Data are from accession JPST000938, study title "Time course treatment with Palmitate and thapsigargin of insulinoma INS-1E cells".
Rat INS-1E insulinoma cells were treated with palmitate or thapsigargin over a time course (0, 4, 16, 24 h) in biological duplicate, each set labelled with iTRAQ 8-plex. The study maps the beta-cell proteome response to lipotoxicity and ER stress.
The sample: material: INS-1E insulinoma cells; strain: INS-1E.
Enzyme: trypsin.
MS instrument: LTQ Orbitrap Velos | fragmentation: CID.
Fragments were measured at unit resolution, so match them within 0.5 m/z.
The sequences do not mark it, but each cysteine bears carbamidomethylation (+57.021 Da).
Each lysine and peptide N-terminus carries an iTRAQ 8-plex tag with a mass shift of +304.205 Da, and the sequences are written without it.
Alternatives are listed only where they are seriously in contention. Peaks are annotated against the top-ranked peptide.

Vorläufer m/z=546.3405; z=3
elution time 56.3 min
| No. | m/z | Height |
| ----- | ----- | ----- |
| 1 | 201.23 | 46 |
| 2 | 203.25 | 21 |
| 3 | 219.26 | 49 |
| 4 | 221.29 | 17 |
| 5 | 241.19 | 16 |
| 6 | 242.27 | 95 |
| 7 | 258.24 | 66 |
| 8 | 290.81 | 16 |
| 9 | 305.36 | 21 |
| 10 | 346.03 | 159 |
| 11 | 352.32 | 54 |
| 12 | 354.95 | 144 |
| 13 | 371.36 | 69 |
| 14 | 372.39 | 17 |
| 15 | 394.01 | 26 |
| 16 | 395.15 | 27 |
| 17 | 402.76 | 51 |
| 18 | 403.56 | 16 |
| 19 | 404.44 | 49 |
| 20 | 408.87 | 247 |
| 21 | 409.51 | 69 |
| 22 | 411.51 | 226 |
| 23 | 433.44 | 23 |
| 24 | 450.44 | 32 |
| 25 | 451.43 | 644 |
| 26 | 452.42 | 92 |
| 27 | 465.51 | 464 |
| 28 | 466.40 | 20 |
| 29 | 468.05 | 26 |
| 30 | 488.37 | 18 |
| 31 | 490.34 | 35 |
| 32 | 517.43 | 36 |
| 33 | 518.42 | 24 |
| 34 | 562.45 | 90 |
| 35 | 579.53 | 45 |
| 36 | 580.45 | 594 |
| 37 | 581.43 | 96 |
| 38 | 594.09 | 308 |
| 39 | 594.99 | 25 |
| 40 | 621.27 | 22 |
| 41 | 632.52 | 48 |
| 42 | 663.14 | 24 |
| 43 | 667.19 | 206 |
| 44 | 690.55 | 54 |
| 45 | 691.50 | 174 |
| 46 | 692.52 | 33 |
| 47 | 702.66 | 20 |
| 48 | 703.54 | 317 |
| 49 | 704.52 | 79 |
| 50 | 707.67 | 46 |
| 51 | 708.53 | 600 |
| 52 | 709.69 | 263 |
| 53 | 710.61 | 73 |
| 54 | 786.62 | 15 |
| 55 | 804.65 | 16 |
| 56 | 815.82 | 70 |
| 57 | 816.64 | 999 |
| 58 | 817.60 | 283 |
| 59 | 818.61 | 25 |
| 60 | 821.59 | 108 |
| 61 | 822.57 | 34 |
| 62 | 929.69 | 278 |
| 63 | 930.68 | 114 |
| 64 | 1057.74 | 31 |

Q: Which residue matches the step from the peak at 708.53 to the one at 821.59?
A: Here the gap is 113.06, a match for leucine or isoleucine (L/I) with its residue mass of 113.08.

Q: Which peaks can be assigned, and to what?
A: 451.43 y1, 580.45 y2, 708.53 y3, 354.95 y3 2+, 821.59 y4, 411.51 y4 2+, 468.05 y5 2+, 404.44 b1, 517.43 b2, 632.52 b3, 703.54 b4, 352.32 b4 2+, 816.64 b5, 408.87 b5 2+, 929.69 b6, 465.51 b6 2+, 1057.74 b7, 594.09 b8 2+, 433.44 y1-H2O, 562.45 y2-H2O, 690.55 y3-H2O, 691.50 y3-NH3, 452.42 y1 M+1, 581.43 y2 M+1, 692.52 y3-NH3 M+1, 704.52 b4 M+1, 709.69 y3 M+1, 817.60 b5 M+1, 822.57 y4 M+1, 930.68 b6 M+1

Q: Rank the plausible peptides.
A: VLDAIIQEK 99%

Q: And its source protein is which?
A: Structural maintenance of chromosomes protein (Smc4, A0A8I5ZMN6, Rattus norvegicus), residues 597 to 605 (not unique: other genes encoding it, 1).

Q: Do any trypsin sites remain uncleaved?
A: None present.

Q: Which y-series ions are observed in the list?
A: y1, y2, y3, y4 and y5.

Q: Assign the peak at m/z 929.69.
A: The signal at m/z 929.69 is annotated b6: the first 6 residues (VLDAII), charge 1+.